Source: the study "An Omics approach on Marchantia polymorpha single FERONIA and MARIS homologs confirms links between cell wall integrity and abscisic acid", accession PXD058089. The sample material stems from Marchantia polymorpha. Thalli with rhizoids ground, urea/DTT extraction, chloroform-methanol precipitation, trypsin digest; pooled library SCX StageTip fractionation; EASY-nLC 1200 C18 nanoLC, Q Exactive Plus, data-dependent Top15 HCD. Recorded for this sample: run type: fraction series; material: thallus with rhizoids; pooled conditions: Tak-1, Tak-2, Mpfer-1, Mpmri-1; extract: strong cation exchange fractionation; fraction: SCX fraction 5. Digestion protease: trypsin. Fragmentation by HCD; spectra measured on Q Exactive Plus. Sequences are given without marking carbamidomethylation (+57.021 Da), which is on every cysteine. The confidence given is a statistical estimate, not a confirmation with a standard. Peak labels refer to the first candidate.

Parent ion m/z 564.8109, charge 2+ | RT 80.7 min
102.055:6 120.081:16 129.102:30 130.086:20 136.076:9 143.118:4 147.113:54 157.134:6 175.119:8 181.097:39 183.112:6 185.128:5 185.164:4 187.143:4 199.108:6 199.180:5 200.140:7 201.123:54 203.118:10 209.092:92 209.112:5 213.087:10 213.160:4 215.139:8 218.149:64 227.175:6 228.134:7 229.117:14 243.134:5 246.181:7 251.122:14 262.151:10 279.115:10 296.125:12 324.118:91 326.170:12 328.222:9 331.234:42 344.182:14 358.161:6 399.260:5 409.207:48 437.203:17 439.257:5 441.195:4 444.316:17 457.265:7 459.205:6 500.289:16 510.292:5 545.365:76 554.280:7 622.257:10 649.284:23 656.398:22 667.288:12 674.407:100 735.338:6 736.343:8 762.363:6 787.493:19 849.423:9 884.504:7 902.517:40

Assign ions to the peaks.
147.113 -> y1, 218.149 -> y2, 331.234 -> y3, 444.316 -> y4, 545.365 -> y5, 674.407 -> y6, 787.493 -> y7, 902.517 -> y8, 500.289 -> y9^2, 129.102 -> y1-H2O, 130.086 -> y1-NH3, 200.140 -> y2-H2O, 201.123 -> y2-NH3, 656.398 -> y6-H2O, 884.504 -> y8-H2O, 209.092 -> b2-H2O, 324.118 -> b3-H2O, 437.203 -> b4-H2O, 667.288 -> b6-H2O, 102.055 -> a1, 199.108 -> a2, 157.134 -> internal LA-CO, 185.128 -> internal LA, 187.143 -> internal TL-CO, 199.180 -> internal LL-CO, 213.087 -> internal PD, 215.139 -> internal TL, 227.175 -> internal LL, 229.117 -> internal DL, 243.134 -> internal LE, 326.170 -> internal PDL, 328.222 -> internal TLL, 344.182 -> internal LET, 358.161 -> internal DLE, 399.260 -> internal TLLA, 457.265 -> internal LETL, 459.205 -> internal DLET

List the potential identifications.
EPDLETLLAK (99%)

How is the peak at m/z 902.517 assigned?
Ion: y8. m/z: 902.517. Corresponds to the last 8 residues (DLETLLAK), charge 1+.

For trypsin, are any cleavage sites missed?
It has none.

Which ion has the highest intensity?
The ion at m/z 674.407 is y6, corresponding to the last 6 residues (ETLLAK), charge 1+.